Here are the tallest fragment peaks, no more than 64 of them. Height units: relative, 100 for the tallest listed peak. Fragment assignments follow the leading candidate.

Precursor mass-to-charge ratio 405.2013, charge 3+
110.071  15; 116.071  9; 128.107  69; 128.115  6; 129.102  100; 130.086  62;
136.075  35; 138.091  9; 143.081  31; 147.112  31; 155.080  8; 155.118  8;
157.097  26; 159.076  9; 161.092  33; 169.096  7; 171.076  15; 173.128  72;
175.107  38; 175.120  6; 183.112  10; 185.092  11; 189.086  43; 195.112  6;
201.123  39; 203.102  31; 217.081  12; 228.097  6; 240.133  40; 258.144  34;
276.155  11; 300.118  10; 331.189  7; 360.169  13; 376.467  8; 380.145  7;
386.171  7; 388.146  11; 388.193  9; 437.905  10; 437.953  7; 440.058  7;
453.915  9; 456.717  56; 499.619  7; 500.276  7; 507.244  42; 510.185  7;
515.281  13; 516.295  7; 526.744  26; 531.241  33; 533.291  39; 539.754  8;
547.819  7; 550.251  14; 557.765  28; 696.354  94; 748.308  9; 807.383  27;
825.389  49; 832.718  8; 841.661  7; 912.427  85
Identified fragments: 147.112 is y1 +K, 276.155 is y2 +E, 533.291 is y4 +EK, 696.354 is y5 +Y, 825.389 is y6 +E, 912.427 is y7 +S, 456.717 is y7(2+), 507.244 is y8(2+) +T, 557.765 is y9(2+) +T, 201.123 is b2 +VT, 129.102 is y1-18, 130.086 is y1-17, 258.144 is y2-18, 515.281 is y4-18, 807.383 is y6-18, 183.112 is b2-18, 173.128 is a2, 161.092 is internal-TS-28, 171.076 is internal-TS-18, 175.107 is internal-TT-28, 185.092 is internal-TT-18, 189.086 is internal-TS, 203.102 is internal-TT, 217.081 is internal-SE, 380.145 is internal-SEY, 550.251 is internal-EYEK, 136.075 is immonium Y
Possible identities:
- VTTSEYEKEK: 0.99
PTMs: none | Elemental formula: C52H84N12O21 | Mass error: -4.4 ppm | Protein's organism: Homo sapiens | Residues whose order the peaks leave open: E7-K8

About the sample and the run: The origin of the sample is Homo sapiens. The fragments were produced by HCD.